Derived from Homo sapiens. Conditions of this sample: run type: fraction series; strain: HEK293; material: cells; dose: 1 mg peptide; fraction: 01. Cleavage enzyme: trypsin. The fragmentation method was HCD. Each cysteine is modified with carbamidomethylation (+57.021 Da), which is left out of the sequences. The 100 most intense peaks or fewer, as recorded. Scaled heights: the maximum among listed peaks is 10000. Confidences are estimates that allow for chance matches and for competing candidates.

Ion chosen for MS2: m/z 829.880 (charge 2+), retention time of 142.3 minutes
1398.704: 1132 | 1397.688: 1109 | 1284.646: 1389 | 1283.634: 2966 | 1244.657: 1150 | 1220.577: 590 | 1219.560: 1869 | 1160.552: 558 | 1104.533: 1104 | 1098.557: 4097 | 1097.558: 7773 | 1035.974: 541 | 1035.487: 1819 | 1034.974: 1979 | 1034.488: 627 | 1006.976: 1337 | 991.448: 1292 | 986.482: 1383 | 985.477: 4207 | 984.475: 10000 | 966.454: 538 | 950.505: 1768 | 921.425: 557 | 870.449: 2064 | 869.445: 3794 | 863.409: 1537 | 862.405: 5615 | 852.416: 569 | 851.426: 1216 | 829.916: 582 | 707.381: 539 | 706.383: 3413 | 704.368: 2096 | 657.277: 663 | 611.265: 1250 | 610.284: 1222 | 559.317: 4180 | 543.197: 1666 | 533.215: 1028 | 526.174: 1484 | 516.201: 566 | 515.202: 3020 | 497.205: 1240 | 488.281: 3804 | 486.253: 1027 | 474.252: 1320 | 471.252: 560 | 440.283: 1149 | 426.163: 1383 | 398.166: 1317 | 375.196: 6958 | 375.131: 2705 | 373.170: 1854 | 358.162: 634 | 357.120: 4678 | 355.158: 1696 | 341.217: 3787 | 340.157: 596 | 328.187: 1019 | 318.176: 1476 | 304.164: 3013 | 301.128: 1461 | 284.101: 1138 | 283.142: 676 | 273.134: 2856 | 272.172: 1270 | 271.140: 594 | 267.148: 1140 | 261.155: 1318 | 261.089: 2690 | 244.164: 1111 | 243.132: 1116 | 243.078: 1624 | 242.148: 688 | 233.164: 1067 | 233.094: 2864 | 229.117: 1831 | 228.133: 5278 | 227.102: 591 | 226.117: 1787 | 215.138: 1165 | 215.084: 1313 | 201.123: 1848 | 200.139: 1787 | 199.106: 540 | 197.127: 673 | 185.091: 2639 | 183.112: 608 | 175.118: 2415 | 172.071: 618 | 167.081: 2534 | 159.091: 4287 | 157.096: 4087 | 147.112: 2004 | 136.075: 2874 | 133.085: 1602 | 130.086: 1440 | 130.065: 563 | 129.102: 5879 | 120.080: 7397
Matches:
1. EMNWLDYFALGGNK at M+1 (prob. 0.90)
Theoretical neutral mass: 1656.7606 Da
Matched intensity: 59%
Bond coverage: 12 of 13
Protein match: Borealin (CDCA8, Q53HL2)
Protein's organism: Homo sapiens
Measured neutral mass: 1657.745 Da (M+1 peak)
Fragment matches: 984.475 y9; 1097.558 y10; 120.080 imm(F); 375.196 y4; 129.102 y1-H2O; 228.133 internal LGG; 357.120 b3-H2O; 159.091 imm(W); 985.477 y9 isotope; 559.317 y6; 1098.557 y10 isotope; 488.281 y5; 869.445 y8; 706.383 y7; 1283.634 y11; 136.075 imm(Y); 233.094 a2; 273.134 internal NW-CO; 375.131 b3; 261.089 b2; 870.449 y8 isotope; 147.112 y1; 201.123 internal LD-CO; 229.117 internal LD; 543.197 b4-H2O; 243.078 b2-H2O; 318.176 y3; 301.128 internal NW; 130.086 y1-NH3; 1284.646 y11 isotope; 426.163 internal DYF; 986.482 y9 2nd isotope; 261.155 y2; 497.205 internal DYFA; 1397.688 y12; 242.148 internal ALG; 172.071 internal GN; 852.416 y8-NH3; 471.252 y5-NH3; 707.381 y7 isotope; 966.454 y9-H2O